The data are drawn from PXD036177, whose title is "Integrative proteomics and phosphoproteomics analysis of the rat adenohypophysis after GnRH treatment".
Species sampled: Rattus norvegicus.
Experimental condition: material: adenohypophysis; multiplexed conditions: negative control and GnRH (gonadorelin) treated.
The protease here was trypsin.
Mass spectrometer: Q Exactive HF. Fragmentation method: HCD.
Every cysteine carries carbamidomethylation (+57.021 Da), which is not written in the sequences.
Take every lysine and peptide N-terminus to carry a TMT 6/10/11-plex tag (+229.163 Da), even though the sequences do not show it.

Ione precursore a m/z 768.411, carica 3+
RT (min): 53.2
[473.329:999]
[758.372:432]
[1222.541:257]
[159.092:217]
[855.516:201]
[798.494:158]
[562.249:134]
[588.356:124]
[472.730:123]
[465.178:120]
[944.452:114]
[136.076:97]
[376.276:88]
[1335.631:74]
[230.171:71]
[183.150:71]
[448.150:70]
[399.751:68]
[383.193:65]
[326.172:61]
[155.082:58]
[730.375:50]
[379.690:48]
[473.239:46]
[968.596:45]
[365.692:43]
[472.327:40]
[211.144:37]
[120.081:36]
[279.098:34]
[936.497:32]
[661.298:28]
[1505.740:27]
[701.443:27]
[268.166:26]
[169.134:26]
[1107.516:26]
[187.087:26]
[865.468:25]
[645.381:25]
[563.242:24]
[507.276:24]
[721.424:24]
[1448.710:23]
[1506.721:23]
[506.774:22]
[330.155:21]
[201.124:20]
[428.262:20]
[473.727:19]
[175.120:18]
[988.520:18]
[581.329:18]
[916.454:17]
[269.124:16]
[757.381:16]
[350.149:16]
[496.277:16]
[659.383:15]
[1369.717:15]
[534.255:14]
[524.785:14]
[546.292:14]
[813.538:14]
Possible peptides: {"DGCPVWYDIIGPLDPK": 0.99}
PTMs: only the fixed ones | Monoisotopic mass: 2302.2073 Da | Intensity explained: 81% | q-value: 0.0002 | Precursor neutral mass: 2302.211 Da
Peak identities: 376.28: y1+ | 473.33: y2+ | 588.36: y3+ | 701.44: y4+ | 798.49: y5+ | 399.75: y5++ | 855.52: y6+ | 428.26: y6++ | 968.60: y7+ | 581.33: y13+++ | 562.25: b3+ | 758.37: b5+ | 944.45: b6+ | 1107.52: b7+ | 1222.54: b8+ | 1335.63: b9+ | 1448.71: b10+ | 1505.74: b11+ | 534.26: a3+ | 730.38: a5+ | 916.45: a6+ | 155.08: internal GP | 183.15: internal PL-CO | 211.14: internal PL | 268.17: internal IGP | 279.10: internal YD | 326.17: internal PLD | 350.15: internal WY | 383.19: internal GPLD | 465.18: internal WYD | 661.30: internal PVWYD | 136.08: imm Y | 159.09: imm W | 230.17: whole tag